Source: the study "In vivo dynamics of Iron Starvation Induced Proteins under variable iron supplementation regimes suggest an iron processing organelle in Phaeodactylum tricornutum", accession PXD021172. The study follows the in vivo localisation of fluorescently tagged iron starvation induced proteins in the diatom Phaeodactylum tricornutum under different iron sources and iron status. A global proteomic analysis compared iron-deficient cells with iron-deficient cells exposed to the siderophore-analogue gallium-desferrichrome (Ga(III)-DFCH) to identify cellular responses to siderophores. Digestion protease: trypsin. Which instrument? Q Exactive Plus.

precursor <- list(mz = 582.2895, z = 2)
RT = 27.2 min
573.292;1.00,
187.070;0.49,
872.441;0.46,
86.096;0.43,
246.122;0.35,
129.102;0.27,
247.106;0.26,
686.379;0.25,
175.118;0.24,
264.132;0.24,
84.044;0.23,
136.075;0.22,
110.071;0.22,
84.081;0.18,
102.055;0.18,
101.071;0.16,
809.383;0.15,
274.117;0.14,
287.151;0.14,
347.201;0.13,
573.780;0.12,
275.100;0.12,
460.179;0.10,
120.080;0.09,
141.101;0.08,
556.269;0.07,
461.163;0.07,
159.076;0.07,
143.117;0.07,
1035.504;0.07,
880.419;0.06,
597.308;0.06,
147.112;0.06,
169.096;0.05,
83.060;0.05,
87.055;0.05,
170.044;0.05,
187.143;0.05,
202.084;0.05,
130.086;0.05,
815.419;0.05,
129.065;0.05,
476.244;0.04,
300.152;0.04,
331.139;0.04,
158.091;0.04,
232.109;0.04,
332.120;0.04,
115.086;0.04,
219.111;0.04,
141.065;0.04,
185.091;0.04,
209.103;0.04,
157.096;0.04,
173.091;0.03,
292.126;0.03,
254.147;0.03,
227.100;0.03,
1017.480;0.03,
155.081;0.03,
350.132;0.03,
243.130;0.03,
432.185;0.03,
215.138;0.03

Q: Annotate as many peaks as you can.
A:
ion	m/z
y1 +R	175.118
y3 +TA	347.201
y4 +E	476.244
y5 +P	573.292
y5++	287.151
y6 +L	686.379
y7 +E	815.419
y8 +G	872.441
y9 +Y	1035.504
b2 +QY	292.126
y1-NH3	158.091
y5-NH3	556.269
b2-H2O	274.117
b2-NH3	275.100
b3-H2O	331.139
b3-NH3	332.120
b4-H2O	460.179
b4-NH3	461.163
a1	101.071
a2	264.132
internal TA-H2O	155.081
internal GE-CO	159.076
internal TA	173.091
internal GE	187.070
internal EL-CO	215.138
internal PE	227.100
internal EL	243.130
internal GEL	300.152
internal YGE	350.132
Imm-E-H2O	84.044
Imm-L/I	86.096
Imm-E	102.055
Imm-Y	136.075

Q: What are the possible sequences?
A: QYGELPETAR, probability 99%

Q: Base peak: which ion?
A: The m/z 573.292 peak is y5, meaning the last 5 residues (PETAR), charge 1+.

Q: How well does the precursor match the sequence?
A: Theoretical m/z = 582.2882, thus error = +2.2 ppm.

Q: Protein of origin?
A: Eukaryotic translation initiation factor 4C (PHATRDRAFT_8976, B7FP79), residues 100 to 109.

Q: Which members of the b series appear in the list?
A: b2.